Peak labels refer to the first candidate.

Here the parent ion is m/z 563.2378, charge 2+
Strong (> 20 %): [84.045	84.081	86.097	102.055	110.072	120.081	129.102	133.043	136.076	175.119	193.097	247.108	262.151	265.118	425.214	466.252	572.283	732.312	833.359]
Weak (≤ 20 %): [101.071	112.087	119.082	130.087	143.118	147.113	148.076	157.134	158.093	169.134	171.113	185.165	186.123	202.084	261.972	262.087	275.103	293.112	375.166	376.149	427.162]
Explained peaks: y1 +R 175.119, y2 +S 262.151, y3 +Y 425.214, y4 +F 572.283, y5 +C[Carbamidomethyl] 732.312, y6 +T 833.359, b2 +EY 293.112, y1-NH3 158.093, b2-H2O 275.103, b3-H2O 376.149, a1 102.055, a2 265.118, internal-TC[Carbamidomethyl] 262.087, immonium E-H2O 84.045, immonium R-NH3 112.087, immonium F 120.081, immonium C(cam) 133.043, immonium Y 136.076
Sequence: EYTC[Carbamidomethyl]FYSR, 99%
PTMs: carbamidomethylation on C4 | Formula: C50H68N12O16S | Calculated monoisotopic mass: 1124.4597 Da | Intensity explained: 54% | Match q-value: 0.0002 | Neutral mass: 1124.461 Da | Residues the ladder does not order: E1-Y2

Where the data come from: Taxonomy: Moorella thermoacetica ATCC 39073. Protease for the digest: trypsin. These are HCD spectra acquired on Exactive Plus.